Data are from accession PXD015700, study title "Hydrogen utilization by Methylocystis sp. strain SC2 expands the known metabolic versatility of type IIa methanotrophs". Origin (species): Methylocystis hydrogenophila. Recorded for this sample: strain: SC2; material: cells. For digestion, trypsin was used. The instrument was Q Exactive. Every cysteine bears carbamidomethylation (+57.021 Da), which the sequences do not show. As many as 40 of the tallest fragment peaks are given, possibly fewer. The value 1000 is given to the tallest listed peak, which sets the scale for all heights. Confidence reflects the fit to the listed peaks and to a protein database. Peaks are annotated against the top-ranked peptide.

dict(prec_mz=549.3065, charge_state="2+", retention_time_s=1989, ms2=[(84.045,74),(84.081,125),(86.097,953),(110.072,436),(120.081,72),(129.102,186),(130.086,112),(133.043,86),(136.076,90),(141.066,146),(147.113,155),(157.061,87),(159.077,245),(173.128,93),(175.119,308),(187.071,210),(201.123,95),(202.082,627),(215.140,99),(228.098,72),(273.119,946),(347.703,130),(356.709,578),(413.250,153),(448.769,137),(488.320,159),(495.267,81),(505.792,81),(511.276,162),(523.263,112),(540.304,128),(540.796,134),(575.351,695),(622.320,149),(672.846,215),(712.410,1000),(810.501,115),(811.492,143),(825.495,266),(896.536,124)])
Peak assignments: 175.119 [y1], 488.320 [y4], 575.351 [y5], 712.410 [y6], 356.709 [y6(2+)], 825.495 [y7], 413.250 [y7(2+)], 896.536 [y8], 448.769 [y8(2+)], 505.792 [y9(2+)], 202.082 [b2], 273.119 [b3], 523.263 [b5], 347.703 [y6-H2O(2+)], 495.267 [a5], 540.304 [p-H2O(2+)], 540.796 [p-NH3(2+)], 173.128 [int SL-CO], 201.123 [int SL], 86.097 [imm L/I], 110.072 [imm H]
Candidate sequences:
1. SNALHSSLIR - very high
Modified residues: none | Formula: C46H80N16O15 | Calculated mass: 1096.5989 Da | Bonds covered: 7 of 9 | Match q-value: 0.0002 | Residues whose order the peaks leave open: S7-I9